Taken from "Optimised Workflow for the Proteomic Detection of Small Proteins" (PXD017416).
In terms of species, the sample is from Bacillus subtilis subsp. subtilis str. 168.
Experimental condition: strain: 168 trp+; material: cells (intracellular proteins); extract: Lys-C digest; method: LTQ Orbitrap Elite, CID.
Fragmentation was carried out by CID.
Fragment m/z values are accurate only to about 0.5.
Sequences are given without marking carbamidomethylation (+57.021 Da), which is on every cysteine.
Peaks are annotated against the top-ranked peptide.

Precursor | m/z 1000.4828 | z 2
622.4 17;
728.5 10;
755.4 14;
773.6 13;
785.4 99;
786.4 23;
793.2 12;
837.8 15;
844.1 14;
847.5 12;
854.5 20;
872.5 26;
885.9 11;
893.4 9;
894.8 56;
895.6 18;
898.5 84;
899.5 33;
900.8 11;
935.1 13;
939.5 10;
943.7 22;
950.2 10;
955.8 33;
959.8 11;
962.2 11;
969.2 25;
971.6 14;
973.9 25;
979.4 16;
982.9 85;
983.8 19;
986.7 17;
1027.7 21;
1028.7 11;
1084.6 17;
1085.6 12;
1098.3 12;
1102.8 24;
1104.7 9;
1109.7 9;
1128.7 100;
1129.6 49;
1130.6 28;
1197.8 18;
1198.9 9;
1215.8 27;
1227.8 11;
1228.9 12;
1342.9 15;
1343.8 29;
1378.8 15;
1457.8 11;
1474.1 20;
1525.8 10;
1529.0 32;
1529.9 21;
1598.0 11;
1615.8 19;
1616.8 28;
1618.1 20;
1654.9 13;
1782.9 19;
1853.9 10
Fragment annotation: y6 (622.4), b8-H2O (755.4), b8 (773.6), y7 (785.4), y7 isotope (786.4), y16 2+ (844.1), b9-H2O (854.5), b9 (872.5), y17 2+ (894.8), y8 (898.5), y8 isotope (899.5), y9 (1027.7), y9 isotope (1028.7), b11-H2O (1084.6), b11-H2O isotope (1085.6), b11 (1102.8), y10 (1128.7), y10 isotope (1129.6), b12-H2O (1197.8), b12-H2O isotope (1198.9), b12 (1215.8), y11 (1227.8), y12 (1342.9), b13 (1378.8), b14 (1525.8), y14 (1529.0), y14 isotope (1529.9), y15 (1615.8), b15 (1654.9), b17 (1782.9), b18 (1853.9)
Putative IDs: {"IVTASGEDVTELYM[Oxidation]EGAAK": 0.99}
Modified residues: oxidation on M14 | Chemical formula: C85H138N20O33S | Monoisotopic mass: 1998.9456 Da | Explained intensity: 59% | Backbone bonds with an ion: 15 of 18 | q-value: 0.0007 | Source protein: Uncharacterized protein YbbK (ybbK, Q45584) | Precursor neutral mass: 1998.951 Da